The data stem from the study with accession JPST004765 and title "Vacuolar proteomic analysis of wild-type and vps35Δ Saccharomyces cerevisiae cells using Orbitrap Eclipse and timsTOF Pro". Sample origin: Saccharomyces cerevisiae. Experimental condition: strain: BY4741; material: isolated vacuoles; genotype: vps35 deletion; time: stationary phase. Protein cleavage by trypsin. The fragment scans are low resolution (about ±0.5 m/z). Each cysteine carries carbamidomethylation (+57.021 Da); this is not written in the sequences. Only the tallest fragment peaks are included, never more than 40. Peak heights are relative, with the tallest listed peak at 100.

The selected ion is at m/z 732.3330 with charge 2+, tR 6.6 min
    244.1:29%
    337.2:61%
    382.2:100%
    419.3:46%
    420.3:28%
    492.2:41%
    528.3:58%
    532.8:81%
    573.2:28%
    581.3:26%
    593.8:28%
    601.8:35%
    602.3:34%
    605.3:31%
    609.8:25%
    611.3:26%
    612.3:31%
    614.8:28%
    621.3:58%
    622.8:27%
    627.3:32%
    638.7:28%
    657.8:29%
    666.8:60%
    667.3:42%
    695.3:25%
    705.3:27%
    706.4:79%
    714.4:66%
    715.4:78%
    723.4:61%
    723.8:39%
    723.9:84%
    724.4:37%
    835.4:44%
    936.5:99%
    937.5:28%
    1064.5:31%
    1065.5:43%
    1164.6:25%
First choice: ENGVQTETGENSAK (very strong, 99%)
Molecular formula: C57H94N18O27; Precursor error: -1.5 ppm; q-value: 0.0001; Precursor neutral mass: 1462.651 Da; Order not shown by the fragments: E1-N2, G3-V4, G9-E10, N11-K14
Explained peaks: 244.1 = b2, 382.2 = b4-H2O, 419.3 = y4, 528.3 = b5, 532.8 = y10^2+, 605.3 = y6, 611.3 = b6-H2O, 612.3 = b6-NH3, 706.4 = y7, 723.4 = p-H2O^2+, 835.4 = y8, 936.5 = y9, 937.5 = y9 M+1, 1064.5 = y10